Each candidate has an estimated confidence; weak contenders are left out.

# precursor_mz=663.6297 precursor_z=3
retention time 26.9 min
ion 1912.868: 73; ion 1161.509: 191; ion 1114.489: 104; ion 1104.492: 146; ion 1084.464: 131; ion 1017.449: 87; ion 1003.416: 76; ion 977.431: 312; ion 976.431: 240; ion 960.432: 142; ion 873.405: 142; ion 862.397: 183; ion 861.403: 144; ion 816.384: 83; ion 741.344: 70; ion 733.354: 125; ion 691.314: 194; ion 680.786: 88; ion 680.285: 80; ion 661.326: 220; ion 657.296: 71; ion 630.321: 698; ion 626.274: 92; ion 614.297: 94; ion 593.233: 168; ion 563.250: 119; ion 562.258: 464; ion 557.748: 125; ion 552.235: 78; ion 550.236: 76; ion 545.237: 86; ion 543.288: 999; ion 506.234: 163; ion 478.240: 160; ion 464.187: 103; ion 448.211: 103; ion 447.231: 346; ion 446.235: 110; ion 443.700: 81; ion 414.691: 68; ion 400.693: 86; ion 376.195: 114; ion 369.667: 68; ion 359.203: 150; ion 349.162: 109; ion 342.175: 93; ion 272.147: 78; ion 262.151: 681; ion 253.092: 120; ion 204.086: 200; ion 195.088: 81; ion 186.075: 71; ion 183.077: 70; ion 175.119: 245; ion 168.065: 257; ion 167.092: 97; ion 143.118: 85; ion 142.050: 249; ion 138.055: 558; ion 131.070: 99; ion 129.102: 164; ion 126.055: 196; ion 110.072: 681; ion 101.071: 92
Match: SSSTSRSSSSSSSSGSPSPSR
Estimated confidence: good
Modifications: none
Molecular formula: C73H125N27O38
Calculated mass: 1987.8679 Da
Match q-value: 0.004
Protein: RNA-binding protein with serine-rich domain 1 (RNPS1, Q15287)
Protein positions: 108-128
Organism: Homo sapiens
Measured neutral mass: 1987.867 Da
Assignments:
ion 1912.868: 73 none; ion 1161.509: 191 none; ion 1114.489: 104 none; ion 1104.492: 146 y(12)-18; ion 1084.464: 131 none; ion 1017.449: 87 none; ion 1003.416: 76 none; ion 977.431: 312 none; ion 976.431: 240 none; ion 960.432: 142 none; ion 873.405: 142 none; ion 862.397: 183 none; ion 861.403: 144 y(9); ion 816.384: 83 none; ion 741.344: 70 none; ion 733.354: 125 none; ion 691.314: 194 none; ion 680.786: 88 b(15)^2 M+1; ion 680.285: 80 b(15)^2; ion 661.326: 220 none; ion 657.296: 71 none; ion 630.321: 698 y(6); ion 626.274: 92 none; ion 614.297: 94 none; ion 593.233: 168 none; ion 563.250: 119 none; ion 562.258: 464 none; ion 557.748: 125 none; ion 552.235: 78 none; ion 550.236: 76 none; ion 545.237: 86 none; ion 543.288: 999 y(5); ion 506.234: 163 none; ion 478.240: 160 none; ion 464.187: 103 none; ion 448.211: 103 none; ion 447.231: 346 none; ion 446.235: 110 y(4); ion 443.700: 81 none; ion 414.691: 68 none; ion 400.693: 86 none; ion 376.195: 114 none; ion 369.667: 68 none; ion 359.203: 150 y(3); ion 349.162: 109 none; ion 342.175: 93 y(3)-17; ion 272.147: 78 y(5)^2; ion 262.151: 681 y(2); ion 253.092: 120 none; ion 204.086: 200 none; ion 195.088: 81 none; ion 186.075: 71 none; ion 183.077: 70 none; ion 175.119: 245 y(1); ion 168.065: 257 none; ion 167.092: 97 none; ion 143.118: 85 none; ion 142.050: 249 none; ion 138.055: 558 none; ion 131.070: 99 none; ion 129.102: 164 none; ion 126.055: 196 none; ion 110.072: 681 none; ion 101.071: 92 none

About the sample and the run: Derived from Homo sapiens. Recorded for this sample: strain: Hs578t; material: cells (chromatin lysate); health: triple-negative breast cancer; medium: DMEM/F-12 with 10% FBS; treatment: anti-FOXC1 pull-down; extract: RIME immunoprecipitation, on-bead tryptic digest. Digestion protease: trypsin. Acquisition: HCD on Q Exactive HF.